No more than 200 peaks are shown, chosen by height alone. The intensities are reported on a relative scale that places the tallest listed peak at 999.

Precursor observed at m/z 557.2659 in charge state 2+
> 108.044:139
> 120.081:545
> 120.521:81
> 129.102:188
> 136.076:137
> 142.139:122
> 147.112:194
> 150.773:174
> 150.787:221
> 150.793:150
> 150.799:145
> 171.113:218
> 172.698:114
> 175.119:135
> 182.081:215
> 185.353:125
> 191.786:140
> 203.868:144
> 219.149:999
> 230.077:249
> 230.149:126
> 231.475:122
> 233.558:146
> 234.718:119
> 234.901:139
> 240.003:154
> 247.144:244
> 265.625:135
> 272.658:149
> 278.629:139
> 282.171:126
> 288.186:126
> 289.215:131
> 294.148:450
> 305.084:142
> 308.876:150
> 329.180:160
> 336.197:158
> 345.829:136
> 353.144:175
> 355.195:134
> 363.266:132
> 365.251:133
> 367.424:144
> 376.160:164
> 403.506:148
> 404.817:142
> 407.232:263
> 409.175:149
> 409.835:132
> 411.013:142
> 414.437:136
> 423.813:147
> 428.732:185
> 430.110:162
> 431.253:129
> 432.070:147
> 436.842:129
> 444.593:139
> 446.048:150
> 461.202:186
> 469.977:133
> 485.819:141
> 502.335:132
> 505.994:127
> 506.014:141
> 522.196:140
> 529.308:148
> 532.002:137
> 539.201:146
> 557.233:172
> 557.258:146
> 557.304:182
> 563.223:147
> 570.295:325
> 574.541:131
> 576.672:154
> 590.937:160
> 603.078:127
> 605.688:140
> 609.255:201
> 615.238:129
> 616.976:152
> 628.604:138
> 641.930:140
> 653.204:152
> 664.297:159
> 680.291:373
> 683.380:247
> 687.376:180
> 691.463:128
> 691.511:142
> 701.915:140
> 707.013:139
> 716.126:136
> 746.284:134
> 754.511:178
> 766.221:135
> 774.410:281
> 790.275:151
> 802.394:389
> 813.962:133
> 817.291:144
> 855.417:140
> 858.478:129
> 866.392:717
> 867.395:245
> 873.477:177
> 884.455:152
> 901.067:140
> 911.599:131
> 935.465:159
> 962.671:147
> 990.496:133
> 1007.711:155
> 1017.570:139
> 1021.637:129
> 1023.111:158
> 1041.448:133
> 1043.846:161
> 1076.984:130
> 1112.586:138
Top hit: DNNSIYLM(ox)K - 90%
Modified residues: oxidation on M8 | Precursor mass error: +0.0 ppm | Bonds covered: 6 of 8 | Species: Chlamydomonas reinhardtii | Residues the ladder does not order: D1-N2, N3-S4
Annotated peaks:
* 129.102 = y1-H2O+
* 136.076 = Imm-Y
* 147.112 = y1+
* 230.077 = b2+
* 230.149 = y2-CH4SO+
* 294.148 = y2+
* 407.232 = y3+
* 570.295 = y4+
* 683.380 = y5+
* 884.455 = y7+
Probably mixed in: VAAVSSAPLSGR (2+, m/z 557.81): b2+ 171.113, y1+ 175.119, y5+ 529.308, y7+ 687.376, y8+ 774.410, y9+ 873.477

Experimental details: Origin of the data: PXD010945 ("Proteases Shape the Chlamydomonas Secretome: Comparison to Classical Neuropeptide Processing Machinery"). The sample comes from Chlamydomonas reinhardtii. Conditions of this sample: material: soluble secretome of mating gametes; extract: SDS-PAGE gel slice, tryptic digest. The protein sample was treated with trypsin for digestion. MS/MS acquired on Orbitrap Fusion.